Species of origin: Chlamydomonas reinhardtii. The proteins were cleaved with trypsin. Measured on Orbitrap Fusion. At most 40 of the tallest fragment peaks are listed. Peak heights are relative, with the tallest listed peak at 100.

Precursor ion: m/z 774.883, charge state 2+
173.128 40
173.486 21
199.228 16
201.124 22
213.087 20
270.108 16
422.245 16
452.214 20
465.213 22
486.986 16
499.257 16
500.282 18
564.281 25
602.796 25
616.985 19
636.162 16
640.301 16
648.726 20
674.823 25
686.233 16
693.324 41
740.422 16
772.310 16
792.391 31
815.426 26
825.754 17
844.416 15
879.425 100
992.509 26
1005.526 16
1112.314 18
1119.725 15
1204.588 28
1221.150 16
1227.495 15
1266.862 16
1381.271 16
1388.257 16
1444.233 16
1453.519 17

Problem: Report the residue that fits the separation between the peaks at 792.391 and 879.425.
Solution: The observed gap, 87.034, agrees with the residue mass of serine (S), 87.032.

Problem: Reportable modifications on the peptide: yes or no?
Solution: Yes, report oxidation on M14.

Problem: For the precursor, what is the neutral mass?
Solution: The neutral mass is 1547.751 Da, from (m/z − 1.00728) × 2.

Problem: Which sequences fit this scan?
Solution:
1. VTSGPDLSVEVNGM[Oxidation]K, probability 0.99

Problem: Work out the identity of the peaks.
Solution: 173.128 a2; 201.124 b2; 213.087 internal-PD; 270.108 internal-GPD; 465.213 y4; 500.282 y5-CH4SO; 564.281 y5; 602.796 y11^2; 674.823 y13^2; 693.324 y6; 792.391 y7; 815.426 y8-CH4SO; 879.425 y8; 992.509 y9; 1204.588 y11

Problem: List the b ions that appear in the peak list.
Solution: b2.

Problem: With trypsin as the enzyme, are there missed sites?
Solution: Missed cleavages: none.

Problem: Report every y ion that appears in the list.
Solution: y4, y5, y6, y7, y8, y9, y11 and y13.